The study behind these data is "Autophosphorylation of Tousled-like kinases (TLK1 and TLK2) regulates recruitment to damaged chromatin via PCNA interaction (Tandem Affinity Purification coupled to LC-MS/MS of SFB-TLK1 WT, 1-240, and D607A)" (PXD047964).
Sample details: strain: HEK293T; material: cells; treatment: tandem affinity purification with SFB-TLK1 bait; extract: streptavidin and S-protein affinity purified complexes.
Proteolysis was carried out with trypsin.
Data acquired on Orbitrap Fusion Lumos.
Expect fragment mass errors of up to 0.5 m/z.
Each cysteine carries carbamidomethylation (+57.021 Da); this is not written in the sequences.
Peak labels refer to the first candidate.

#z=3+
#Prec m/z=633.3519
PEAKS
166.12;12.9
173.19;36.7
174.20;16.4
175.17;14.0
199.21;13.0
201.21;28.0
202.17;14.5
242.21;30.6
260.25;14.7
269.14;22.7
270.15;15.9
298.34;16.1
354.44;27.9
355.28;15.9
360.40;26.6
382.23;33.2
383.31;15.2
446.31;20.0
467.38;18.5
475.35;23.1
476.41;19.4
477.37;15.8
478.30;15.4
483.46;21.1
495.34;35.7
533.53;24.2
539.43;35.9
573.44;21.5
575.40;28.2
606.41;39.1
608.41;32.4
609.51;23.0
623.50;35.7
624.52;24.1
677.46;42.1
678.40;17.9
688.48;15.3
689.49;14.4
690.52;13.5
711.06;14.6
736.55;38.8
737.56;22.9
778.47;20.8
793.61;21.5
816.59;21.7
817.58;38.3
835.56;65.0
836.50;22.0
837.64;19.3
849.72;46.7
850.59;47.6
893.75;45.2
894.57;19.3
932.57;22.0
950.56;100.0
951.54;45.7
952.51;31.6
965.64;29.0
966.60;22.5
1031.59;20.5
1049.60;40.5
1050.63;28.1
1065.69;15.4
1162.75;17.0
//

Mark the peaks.
b_2: 242.21
y_2: 260.25
y_4: 446.31
y_5: 606.41
b_6: 623.50
y_6: 677.46
y_6 iso1: 678.40
b_7: 736.55
b_7 iso1: 737.56
y_7: 778.47
y_8: 835.56
y_8 iso1: 836.50
b_8: 849.72
y_9-H2O: 932.57
y_9: 950.56
y_9 iso1: 951.54
y_10-H2O: 1031.59
y_10: 1049.60
y_10 iso1: 1050.63
y_11: 1162.75

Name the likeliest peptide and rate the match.
LKPGNILLVDGTACGEIK
Estimated confidence: 99%

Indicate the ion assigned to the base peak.
The ion observed at m/z 950.56 is y_9. It represents the last 9 residues (DGTACGEIK), charge 1+.